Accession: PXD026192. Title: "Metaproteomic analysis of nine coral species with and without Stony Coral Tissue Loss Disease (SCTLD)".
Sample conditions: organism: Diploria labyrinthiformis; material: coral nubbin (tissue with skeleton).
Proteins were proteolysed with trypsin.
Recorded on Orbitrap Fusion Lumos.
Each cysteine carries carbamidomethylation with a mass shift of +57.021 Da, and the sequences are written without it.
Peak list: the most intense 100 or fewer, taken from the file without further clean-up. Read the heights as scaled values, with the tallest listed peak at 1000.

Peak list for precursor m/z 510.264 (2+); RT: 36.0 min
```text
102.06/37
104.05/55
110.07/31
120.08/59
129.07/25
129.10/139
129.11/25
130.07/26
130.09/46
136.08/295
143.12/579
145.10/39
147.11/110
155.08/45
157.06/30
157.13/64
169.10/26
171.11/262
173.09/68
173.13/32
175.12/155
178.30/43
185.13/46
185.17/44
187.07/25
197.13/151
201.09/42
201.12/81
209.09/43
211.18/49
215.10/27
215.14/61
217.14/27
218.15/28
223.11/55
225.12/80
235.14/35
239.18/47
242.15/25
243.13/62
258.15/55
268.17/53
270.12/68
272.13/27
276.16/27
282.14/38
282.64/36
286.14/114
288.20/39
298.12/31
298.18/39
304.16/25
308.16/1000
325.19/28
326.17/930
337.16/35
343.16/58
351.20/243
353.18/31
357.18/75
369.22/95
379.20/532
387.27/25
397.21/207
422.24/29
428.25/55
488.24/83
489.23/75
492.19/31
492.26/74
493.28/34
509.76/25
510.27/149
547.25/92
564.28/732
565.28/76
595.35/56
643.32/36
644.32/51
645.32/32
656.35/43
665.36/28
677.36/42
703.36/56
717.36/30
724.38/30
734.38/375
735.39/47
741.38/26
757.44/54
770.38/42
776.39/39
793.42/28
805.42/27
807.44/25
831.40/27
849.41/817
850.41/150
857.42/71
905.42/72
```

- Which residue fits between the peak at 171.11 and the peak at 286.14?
  The observed gap, 115.03, agrees with the residue mass of aspartate (D), 115.03.

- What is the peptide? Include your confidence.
  AVDGLPYER (confident)

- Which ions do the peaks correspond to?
  175.12,y1
304.16,y2
564.28,y4
677.36,y5
734.38,y6
849.41,y7
171.11,b2
286.14,b3
343.16,b4
547.25,y4-NH3
717.36,y6-NH3
831.40,y7-H2O
143.12,a2
258.15,a3
268.17,internal-GLP
272.13,internal-VDG
102.06,E immonium
136.08,Y immonium
565.28,y4 M+1
735.39,y6 M+1
850.41,y7 M+1